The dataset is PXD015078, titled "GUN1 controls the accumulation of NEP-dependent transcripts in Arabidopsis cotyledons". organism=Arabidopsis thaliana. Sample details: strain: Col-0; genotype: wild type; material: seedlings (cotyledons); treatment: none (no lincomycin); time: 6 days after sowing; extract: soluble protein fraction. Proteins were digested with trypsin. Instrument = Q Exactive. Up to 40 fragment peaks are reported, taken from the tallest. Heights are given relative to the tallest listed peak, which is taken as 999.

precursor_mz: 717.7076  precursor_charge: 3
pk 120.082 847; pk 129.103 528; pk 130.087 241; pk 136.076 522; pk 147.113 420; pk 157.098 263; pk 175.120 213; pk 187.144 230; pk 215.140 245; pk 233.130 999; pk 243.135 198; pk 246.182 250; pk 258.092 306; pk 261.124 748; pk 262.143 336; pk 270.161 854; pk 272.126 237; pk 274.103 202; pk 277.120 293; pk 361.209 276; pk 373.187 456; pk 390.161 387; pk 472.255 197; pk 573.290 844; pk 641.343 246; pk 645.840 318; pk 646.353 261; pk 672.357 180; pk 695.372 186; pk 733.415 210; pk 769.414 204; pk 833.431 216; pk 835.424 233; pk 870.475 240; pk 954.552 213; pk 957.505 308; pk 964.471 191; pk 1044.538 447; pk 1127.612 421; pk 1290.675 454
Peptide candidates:
#1 VGDTLEFVYGLSHSVSVVDK (secure)
Molecular formula: C97H151N23O32 | Precursor error: +5.3 ppm | Intensity explained: 50% | Precursor neutral mass: 2150.101 Da | Residues whose order the peaks leave open: V1-G2, T4-L5, E6-F7, G10-L11, S14-V17
Peak labels: immonium F at 120.08 | a2 at 129.10 | immonium Y at 136.08 | y12 at 1290.68 | y11 at 1127.61 | y1 at 147.11 | y2 at 262.14 | y12++ at 645.84 | y9 at 957.51 | internal-EF at 277.12 | y3 at 361.21 | b2 at 157.10 | internal-TL at 215.14 | y1-NH3 at 130.09 | y8 at 870.48 | b3 at 272.13 | internal-TL-CO at 187.14 | y15++ at 833.43 | y7 at 733.42 | internal-GDT at 274.10 | internal-LE at 243.14 | y13++ at 695.37